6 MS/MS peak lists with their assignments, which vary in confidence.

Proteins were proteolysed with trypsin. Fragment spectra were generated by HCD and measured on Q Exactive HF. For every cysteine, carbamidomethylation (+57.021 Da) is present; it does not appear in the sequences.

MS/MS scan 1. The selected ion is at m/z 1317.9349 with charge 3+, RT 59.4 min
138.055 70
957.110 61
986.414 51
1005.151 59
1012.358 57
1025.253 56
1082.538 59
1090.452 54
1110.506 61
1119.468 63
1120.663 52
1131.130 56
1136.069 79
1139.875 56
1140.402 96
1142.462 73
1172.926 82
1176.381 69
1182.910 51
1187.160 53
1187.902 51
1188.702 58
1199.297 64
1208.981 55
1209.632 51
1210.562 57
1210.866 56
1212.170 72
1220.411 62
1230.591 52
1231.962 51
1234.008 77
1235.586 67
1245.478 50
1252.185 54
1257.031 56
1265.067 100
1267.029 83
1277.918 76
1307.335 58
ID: unidentified

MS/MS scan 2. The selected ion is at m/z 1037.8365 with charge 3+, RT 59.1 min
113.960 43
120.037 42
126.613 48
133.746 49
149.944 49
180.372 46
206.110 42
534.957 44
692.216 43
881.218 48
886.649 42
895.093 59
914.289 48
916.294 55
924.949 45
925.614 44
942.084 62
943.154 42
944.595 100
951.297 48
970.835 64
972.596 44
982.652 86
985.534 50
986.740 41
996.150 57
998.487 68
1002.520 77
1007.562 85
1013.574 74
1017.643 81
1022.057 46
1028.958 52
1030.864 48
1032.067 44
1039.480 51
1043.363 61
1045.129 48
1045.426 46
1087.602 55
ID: unassigned

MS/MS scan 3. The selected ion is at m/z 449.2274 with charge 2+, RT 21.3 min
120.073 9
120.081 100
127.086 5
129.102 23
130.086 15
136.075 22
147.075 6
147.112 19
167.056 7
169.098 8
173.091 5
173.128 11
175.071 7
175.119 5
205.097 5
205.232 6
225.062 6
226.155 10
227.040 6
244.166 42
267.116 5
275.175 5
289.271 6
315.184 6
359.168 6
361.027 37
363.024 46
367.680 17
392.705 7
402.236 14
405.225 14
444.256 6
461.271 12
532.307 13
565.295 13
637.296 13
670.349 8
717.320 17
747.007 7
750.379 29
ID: FGQYSAPK
Posterior probability: 95%
Ions assigned: {"147.112": "y1", "244.166": "y2", "402.236": "y4", "565.295": "y5", "750.379": "y7", "205.097": "b2", "129.102": "y1-H2O", "130.086": "y1-NH3", "226.155": "y2-H2O", "169.098": "int(AP)", "120.081": "Imm-F", "136.075": "Imm-Y"}

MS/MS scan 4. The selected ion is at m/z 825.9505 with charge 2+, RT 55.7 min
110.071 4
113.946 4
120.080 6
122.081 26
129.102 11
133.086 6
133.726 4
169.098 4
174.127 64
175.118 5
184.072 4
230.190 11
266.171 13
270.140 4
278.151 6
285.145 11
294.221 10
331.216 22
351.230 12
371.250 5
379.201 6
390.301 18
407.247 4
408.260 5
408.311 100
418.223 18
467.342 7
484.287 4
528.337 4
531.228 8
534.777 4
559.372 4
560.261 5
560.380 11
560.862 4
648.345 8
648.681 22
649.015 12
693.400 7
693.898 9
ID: no reliable match

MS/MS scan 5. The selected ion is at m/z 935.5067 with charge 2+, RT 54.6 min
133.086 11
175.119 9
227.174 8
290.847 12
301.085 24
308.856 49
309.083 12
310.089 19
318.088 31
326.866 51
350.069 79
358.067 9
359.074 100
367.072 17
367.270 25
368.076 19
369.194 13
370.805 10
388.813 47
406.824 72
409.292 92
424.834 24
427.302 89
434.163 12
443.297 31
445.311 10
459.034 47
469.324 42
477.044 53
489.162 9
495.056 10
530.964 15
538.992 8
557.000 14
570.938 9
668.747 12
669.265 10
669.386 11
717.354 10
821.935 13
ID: unknown

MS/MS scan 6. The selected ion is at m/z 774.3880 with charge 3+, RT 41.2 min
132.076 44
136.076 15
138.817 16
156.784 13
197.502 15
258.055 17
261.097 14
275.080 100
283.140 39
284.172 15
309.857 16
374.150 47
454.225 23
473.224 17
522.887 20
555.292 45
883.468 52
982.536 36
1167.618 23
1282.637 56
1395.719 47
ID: NCVVDGPLALDNAVSQIAAEHK
Posterior probability: 90%
Ions assigned: {"284.172": "y2", "555.292": "y5", "883.468": "y8", "982.536": "y9", "1167.618": "y11", "1282.637": "y12", "1395.719": "y13", "275.080": "b2", "374.150": "b3", "473.224": "b4", "258.055": "b2-NH3"}